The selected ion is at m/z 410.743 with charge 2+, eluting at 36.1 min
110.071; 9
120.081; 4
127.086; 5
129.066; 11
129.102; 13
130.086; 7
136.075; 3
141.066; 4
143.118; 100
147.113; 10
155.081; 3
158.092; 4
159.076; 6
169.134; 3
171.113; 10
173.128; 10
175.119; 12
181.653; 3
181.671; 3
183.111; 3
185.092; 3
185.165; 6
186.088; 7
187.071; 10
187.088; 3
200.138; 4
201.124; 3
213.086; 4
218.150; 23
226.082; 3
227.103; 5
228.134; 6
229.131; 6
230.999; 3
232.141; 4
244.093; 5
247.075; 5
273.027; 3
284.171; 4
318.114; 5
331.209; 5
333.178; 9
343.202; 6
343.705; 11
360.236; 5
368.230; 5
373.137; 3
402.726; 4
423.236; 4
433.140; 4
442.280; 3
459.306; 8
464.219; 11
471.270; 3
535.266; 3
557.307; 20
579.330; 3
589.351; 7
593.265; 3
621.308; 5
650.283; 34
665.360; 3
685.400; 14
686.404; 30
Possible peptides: {"RVSFVGR": "90%"}
Formula: C36H61N13O9; Calculated monoisotopic mass: 819.4715 Da; Share of listed intensity explained: 7%; Backbone bonds with an ion: 3 of 6; Stretches of unproven order: R1-F4
Ion assignments: y1 = 175.119 | y2 = 232.141 | y3 = 331.209 | b5 = 589.351 | y1-NH3 = 158.092 | Imm-F = 120.081
Probably mixed in: GLGEMDAK (2+, m/z 410.70): y1 = 147.113 | b2 = 171.113 | y2 = 218.150 | b3 = 228.134 | y3 = 333.178 | y4 = 464.219 | y5 = 593.265 | y6 = 650.283

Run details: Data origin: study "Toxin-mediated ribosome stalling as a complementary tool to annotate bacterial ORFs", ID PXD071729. The analysed material came from Mycobacterium tuberculosis H37Rv. Cultures induced with anhydrotetracycline 36 h, labelled with azidohomoalanine 12 h; newly synthesized proteins captured on alkyne click-chemistry resin, on-column trypsin digestion; label-free LC-MS/MS on Orbitrap Eclipse. The proteins underwent trypsin digestion. What were the spectra measured on? Orbitrap Eclipse.